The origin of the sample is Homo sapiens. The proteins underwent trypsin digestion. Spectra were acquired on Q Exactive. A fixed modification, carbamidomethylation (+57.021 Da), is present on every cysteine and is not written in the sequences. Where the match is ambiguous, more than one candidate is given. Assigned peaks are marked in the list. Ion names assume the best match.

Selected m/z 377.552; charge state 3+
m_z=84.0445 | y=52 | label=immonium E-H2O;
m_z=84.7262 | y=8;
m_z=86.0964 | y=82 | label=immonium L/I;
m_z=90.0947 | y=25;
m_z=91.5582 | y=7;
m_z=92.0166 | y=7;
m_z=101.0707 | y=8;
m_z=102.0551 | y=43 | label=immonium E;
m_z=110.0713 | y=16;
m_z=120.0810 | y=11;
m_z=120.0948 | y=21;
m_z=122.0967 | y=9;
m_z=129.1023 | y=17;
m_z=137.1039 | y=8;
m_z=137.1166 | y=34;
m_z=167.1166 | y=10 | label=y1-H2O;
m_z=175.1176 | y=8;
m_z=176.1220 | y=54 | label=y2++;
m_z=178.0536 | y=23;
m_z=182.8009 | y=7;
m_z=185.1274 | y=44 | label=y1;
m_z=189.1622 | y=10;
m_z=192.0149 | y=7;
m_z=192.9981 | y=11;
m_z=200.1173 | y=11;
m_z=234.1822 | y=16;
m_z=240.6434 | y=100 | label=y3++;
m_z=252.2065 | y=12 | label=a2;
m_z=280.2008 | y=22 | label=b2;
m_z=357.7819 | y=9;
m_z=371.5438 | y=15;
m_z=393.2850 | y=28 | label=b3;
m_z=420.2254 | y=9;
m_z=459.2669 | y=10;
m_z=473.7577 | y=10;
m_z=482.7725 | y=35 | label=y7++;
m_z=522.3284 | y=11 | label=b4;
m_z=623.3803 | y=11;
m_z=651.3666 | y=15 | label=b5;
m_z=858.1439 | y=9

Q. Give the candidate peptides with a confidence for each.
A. R(+10.01)LLEEER(+10.01)R(+10.01)
Probability: 99%